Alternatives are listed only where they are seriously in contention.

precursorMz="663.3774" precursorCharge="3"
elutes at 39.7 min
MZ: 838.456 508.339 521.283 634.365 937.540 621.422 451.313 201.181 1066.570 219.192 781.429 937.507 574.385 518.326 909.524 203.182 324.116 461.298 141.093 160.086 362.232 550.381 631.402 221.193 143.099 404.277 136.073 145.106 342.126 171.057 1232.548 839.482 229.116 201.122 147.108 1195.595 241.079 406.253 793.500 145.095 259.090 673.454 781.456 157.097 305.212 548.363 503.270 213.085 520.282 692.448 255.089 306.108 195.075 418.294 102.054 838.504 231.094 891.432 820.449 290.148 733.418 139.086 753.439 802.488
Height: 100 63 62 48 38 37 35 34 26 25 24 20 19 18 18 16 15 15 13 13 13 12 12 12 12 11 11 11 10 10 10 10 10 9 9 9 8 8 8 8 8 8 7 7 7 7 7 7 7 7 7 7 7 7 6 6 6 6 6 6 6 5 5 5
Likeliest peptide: [iTRAQ8plex]-TDIFGVEETAIGK[iTRAQ8plex] 0.99
Modifications: an iTRAQ 8-plex tag on the N-terminus and an iTRAQ 8-plex tag on K13
Backbone bonds with an ion: 12 of 12
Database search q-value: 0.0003
Protein match: Splicing factor 3A subunit 1 (Sf3a1, Q8K4Z5)
Organism: Mus musculus
Precursor neutral mass: 1987.110 Da
Fragment assignments:
  451.31 y1
  508.34 y2
  621.42 y3
  692.45 y4
  793.50 y5
  406.25 b1
  521.28 b2
  634.37 b3
  781.43 b4
  838.46 b5
  937.54 b6
  1066.57 b7
  1195.60 b8
  503.27 b2-H2O
  820.45 b5-H2O
  753.44 a4
  909.52 a6
  157.10 internal-GV
  201.12 internal-DI-CO
  213.09 internal-ET-H2O
  229.12 internal-DI
  231.09 internal-ET
  241.08 internal-EE-H2O
  259.09 internal-EE
  102.05 imm E
  305.21 intact tag

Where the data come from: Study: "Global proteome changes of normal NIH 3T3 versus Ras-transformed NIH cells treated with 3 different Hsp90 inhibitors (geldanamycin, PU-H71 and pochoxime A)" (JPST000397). Taxon: Mus musculus. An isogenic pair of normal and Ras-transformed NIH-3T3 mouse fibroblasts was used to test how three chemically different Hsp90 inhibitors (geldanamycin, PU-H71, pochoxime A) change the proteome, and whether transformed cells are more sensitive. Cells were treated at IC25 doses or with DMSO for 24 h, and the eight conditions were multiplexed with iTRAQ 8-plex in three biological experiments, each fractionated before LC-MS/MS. Recorded for this sample: material: cultured fibroblast cells; time: 24 h treatment; medium: DMEM with 10% fetal bovine serum; mixed in run: normal NIH-3T3 and Ras-transformed NIH-3T3 cells treated with vehicle (DMSO), geldanamycin, PU-H71 or pochoxime A. The peptides result from digestion with trypsin. For these measurements the instrument was TripleTOF 5600.